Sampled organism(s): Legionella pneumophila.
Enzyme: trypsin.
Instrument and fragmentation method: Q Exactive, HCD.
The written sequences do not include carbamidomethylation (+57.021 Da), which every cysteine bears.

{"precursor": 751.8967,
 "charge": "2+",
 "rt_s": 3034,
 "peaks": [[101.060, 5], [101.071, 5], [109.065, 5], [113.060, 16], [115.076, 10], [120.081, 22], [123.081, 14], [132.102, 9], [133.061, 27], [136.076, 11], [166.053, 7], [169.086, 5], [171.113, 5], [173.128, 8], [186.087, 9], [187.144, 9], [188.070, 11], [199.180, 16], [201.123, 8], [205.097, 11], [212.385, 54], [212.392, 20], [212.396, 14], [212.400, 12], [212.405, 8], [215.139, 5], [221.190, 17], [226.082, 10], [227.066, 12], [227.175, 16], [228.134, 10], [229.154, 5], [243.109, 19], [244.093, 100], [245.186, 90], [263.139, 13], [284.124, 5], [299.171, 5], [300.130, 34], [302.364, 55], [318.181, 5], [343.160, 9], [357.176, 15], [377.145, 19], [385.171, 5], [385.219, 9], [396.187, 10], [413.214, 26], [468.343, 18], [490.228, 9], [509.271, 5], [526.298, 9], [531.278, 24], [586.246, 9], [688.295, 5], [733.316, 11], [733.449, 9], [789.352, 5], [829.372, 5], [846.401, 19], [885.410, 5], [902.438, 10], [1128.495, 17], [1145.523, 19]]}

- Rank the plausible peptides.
  DQINDFINQGLLL
Estimated probability: 99%

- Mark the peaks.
  imm Q = 101.07 | imm F = 120.08 | y1 = 132.10 | b2-H2O = 226.08 | b2-NH3 = 227.07 | y2-H2O = 227.18 | b2 = 244.09 | y2 = 245.19 | internal QGL = 299.17 | internal NQG = 300.13 | internal IND = 343.16 | b3 = 357.18 | internal NDF = 377.15 | internal INQG = 413.21 | internal INDF = 490.23 | b5 = 586.25 | b6 = 733.32 | b7-NH3 = 829.37 | b7 = 846.40 | b10-NH3 = 1128.50 | b10 = 1145.52

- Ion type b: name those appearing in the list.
  b2, b3, b5, b6, b7 and b10.